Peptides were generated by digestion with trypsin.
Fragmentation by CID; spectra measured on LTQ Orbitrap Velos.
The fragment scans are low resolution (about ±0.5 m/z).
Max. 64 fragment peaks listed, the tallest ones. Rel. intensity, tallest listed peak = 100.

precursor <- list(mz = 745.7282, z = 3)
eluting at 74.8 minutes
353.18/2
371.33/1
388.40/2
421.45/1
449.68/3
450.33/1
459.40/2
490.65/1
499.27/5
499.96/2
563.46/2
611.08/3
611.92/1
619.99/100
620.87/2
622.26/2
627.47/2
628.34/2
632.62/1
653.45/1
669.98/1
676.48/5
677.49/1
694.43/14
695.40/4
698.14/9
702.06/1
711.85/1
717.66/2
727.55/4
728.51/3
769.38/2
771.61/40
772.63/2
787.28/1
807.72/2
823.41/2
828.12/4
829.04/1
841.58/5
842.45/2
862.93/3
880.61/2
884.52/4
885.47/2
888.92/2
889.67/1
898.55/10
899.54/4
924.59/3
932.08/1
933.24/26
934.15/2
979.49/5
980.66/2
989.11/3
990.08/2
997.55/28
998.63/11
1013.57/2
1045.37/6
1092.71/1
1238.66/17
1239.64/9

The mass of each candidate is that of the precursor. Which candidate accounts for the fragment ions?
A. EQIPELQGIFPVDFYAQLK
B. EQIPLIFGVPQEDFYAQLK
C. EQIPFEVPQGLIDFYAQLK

Pick B, EQIPLIFGVPQEDFYAQLK.

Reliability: 99%
Fragment matches: b9²⁺ = 499.27, y10²⁺ = 619.99, y5 = 622.26, b6 = 694.43, b6 M+1 = 695.40, y12²⁺ = 698.14, y6 = 769.38, y13²⁺ = 771.61, y14²⁺ = 828.12, b7 = 841.58, b7 M+1 = 842.45, b8 = 898.55, b8 M+1 = 899.54, y16²⁺ = 933.24, b9 = 997.55, b9 M+1 = 998.63, y10 = 1238.66, y10 M+1 = 1239.64